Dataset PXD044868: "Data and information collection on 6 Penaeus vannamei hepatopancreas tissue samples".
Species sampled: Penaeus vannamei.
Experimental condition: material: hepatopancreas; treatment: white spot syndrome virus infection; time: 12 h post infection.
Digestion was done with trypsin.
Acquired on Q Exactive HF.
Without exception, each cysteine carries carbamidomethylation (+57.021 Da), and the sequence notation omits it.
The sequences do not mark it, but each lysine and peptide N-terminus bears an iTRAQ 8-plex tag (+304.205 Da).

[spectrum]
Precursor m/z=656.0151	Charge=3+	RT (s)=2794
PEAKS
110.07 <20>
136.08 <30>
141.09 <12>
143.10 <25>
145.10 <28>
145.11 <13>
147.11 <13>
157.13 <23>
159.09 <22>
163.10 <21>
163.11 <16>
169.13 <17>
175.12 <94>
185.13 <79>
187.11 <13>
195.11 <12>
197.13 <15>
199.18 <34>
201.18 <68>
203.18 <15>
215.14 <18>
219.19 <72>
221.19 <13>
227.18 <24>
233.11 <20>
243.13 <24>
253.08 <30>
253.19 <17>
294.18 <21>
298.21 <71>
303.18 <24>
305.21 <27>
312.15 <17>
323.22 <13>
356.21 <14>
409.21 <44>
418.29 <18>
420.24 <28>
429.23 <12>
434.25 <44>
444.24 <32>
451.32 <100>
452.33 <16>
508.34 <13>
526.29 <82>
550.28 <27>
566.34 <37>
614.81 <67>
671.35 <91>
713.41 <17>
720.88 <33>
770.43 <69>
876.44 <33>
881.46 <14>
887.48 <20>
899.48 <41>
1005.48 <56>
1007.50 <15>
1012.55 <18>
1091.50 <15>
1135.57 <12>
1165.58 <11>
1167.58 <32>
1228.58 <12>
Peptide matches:
#1 DVRPDPDELVPPVDV - firm
Modified residues: only the fixed ones; Monoisotopic mass: 1965.0362 Da; Precursor error: -6.5 ppm; Bonds covered: 8 of 14; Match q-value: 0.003; Protein: Uncharacterized protein (C7M84_008995, A0A3R7MC62); Location: 250-264; Taxon: Penaeus vannamei
Assigned peaks: 233.11 (y2), 429.23 (y4), 526.29 (y5), 420.24 (b1), 887.48 (b5), 444.24 (b5^2), 550.28 (b7^2), 1228.58 (b8), 614.81 (b8^2), 671.35 (b9^2), 720.88 (b10^2), 294.18 (VPP internal), 312.15 (PVD internal), 409.21 (PPVD internal), 305.21 (intact tag)